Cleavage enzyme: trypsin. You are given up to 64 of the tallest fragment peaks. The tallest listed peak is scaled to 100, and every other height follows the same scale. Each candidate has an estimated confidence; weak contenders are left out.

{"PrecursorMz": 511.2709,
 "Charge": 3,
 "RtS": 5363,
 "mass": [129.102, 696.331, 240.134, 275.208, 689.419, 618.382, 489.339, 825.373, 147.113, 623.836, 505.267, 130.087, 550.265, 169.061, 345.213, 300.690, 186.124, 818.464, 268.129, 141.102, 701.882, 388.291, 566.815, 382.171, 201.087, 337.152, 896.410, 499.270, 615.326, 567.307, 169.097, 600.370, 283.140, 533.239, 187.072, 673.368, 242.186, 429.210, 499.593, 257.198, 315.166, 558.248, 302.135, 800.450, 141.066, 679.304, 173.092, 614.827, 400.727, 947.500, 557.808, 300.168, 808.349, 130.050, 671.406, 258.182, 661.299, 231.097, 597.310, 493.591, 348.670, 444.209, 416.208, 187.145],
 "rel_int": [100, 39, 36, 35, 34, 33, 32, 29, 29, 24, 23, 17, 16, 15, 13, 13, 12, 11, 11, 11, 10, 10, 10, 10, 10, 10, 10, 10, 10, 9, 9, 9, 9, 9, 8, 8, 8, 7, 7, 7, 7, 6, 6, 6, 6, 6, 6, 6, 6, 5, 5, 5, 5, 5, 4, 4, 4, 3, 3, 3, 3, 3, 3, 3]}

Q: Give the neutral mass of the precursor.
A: In daltons, 1530.791, from (m/z − 1.00728) × 3.

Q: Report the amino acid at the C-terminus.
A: Residue: lysine (K).

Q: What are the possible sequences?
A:
#1 EGVNK[+57.0215]EEAETIKK, 0.85

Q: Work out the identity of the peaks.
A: 129.10: y1-H2O, 130.09: y1-NH3, 147.11: y1, 169.06: b2-H2O, 173.09: int(EA-CO), 187.07: b2, 201.09: int(EA), 231.10: int(ET), 242.19: int(IK), 257.20: y2-H2O, 258.18: y2-NH3, 268.13: b3-H2O, 275.21: y2, 300.17: int(NK[+57.0215]), 300.69: y5-H2O^2, 302.14: int(AET), 315.17: int(K[+57.0215]E), 345.21: y6^2, 348.67: b6-H2O^2, 382.17: b4-H2O, 388.29: y3, 400.73: y7-H2O^2, 429.21: int(NK[+57.0215]E), 444.21: int(K[+57.0215]EE), 489.34: y4, 505.27: precursor-H2O^3, 557.81: y9-H2O^2, 558.25: int(NK[+57.0215]EE), 566.82: y9^2, 600.37: y5-H2O, 614.83: y10-H2O^2, 615.33: y10-NH3^2, 618.38: y5, 623.84: y10^2, 671.41: y6-H2O, 673.37: y11^2, 689.42: y6, 696.33: b6-H2O, 701.88: y12^2, 800.45: y7-H2O, 818.46: y7, 825.37: b7-H2O, 896.41: b8-H2O, 947.50: y8

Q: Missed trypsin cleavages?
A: 1 (after K12).

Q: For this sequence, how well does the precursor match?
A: The m/z should be 511.2703 in theory, so the error is +1.3 ppm.